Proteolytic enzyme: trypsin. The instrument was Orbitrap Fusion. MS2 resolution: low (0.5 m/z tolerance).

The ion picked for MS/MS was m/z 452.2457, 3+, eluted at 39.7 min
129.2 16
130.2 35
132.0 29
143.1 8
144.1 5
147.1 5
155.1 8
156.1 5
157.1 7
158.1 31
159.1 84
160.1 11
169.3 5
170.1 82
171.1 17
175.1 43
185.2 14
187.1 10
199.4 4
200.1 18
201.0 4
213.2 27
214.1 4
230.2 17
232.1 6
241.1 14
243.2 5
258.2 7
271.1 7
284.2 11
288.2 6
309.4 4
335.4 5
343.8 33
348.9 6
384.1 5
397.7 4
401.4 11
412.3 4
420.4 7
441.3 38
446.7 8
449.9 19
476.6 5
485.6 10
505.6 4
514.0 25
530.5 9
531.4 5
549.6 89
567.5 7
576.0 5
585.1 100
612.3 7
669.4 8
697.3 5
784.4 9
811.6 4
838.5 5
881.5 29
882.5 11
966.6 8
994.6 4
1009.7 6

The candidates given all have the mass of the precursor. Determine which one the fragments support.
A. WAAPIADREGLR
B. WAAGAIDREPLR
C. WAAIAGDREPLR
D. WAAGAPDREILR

Best fit: D
b and y ions matched: 10 for A, 10 for B, 9 for C and 14 for D.

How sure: confident, 99%
Annotated peaks: 585.1 [y11++], 549.6 [y10++], 159.1 [imm. W], 175.1 [y1], 343.8 [y5++], 158.1 [y1-NH3], 881.5 [y7-NH3], 514.0 [y9++], 449.9 [y7++], 230.2 [a2], 401.4 [y3 or y6++], 882.5 [y7-NH3 M+1], 485.6 [y8++], 784.4 [y6-NH3], 530.5 [y4], 669.4 [b7 or y5-NH3], 258.2 [b2], 157.1 [y1-H2O], 288.2 [y2]